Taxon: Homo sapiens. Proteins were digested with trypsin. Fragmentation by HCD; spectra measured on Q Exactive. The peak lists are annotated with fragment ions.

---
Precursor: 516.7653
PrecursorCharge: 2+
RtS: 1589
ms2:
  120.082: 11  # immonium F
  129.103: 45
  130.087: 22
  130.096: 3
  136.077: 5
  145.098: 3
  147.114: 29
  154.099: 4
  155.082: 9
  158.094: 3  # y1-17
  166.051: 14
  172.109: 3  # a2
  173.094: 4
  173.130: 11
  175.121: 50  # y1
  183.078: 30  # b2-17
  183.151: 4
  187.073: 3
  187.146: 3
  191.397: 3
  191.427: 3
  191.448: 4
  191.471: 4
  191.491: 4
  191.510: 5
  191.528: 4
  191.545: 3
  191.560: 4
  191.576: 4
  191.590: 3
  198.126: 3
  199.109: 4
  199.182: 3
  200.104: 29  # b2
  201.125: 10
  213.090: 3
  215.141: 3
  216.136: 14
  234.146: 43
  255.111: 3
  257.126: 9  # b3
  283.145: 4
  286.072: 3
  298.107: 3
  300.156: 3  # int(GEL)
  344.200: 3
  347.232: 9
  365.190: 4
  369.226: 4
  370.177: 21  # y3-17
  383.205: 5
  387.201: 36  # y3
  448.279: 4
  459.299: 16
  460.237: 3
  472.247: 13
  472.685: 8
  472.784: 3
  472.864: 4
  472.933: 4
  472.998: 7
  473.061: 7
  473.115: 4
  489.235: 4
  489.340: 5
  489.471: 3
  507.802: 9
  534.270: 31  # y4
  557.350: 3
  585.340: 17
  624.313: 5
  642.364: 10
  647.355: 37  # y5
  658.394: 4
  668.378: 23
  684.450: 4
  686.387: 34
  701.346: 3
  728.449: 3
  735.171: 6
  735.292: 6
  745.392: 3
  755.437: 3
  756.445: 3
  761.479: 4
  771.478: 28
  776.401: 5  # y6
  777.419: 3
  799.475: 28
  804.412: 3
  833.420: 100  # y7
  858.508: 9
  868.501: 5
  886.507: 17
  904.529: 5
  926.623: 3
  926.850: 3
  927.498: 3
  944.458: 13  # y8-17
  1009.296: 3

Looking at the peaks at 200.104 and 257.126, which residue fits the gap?
The distance between the peaks is 57.022, which fits the residue mass of glycine (G), 57.021.

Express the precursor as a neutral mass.
(m/z − 1.00728) × 2 = 1031.516 Da.

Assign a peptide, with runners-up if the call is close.
AQGELFPDR, probability 99%
Probable second peptide in the scan: DRSILTLSK, charge 2, m/z 516.81; its peaks: y1 147.114, y2 234.146, y3 347.232, y4 448.279, b5 585.340, b6 686.387, y7 761.479, b7 799.475, b8 886.507